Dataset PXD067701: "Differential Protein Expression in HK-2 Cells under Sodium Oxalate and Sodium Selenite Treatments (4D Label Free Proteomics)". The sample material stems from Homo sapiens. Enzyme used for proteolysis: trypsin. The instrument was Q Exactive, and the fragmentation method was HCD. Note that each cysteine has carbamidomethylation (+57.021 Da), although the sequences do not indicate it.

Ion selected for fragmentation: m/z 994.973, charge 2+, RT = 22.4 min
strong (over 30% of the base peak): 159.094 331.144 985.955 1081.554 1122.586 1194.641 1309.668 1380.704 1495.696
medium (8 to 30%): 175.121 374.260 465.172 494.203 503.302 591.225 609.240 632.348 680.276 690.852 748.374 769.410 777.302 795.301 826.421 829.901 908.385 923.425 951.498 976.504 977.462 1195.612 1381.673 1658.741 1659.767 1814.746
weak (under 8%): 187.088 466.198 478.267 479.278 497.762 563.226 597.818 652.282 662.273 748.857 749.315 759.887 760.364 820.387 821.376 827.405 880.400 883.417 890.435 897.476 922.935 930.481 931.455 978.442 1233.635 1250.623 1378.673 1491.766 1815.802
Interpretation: SGWYDADLSPAGHEEAKR (0.99)
Modifications: none
Chemical formula: C86H125N25O30
Matched intensity: 70%
Cleavages seen: 15 of 17
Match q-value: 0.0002
Organism: Homo sapiens
Assigned peaks: immonium W (159.094); y1 (175.121); b3 (331.144); y3 (374.260); b4 (494.203); y9^2 (497.762); y4 (503.302); b5-18 (591.225); y11^2 (597.818); b5 (609.240); y5 (632.348); a6 (652.282); b6-18 (662.273); b6 (680.276); y13^2 (690.852); y14^2 (748.374); y6 (769.410); b7-18 (777.302); b7 (795.301); y15-17^2 (821.376); y7 (826.421); y15^2 (829.901); a8 (880.400); y8 (897.476); b8 (908.385); y16^2 (922.935); y9-18 (976.504); p-18^2 (985.955); y10 (1081.554); y11 (1194.641); y12 (1309.668); y13 (1380.704); y14 (1495.696)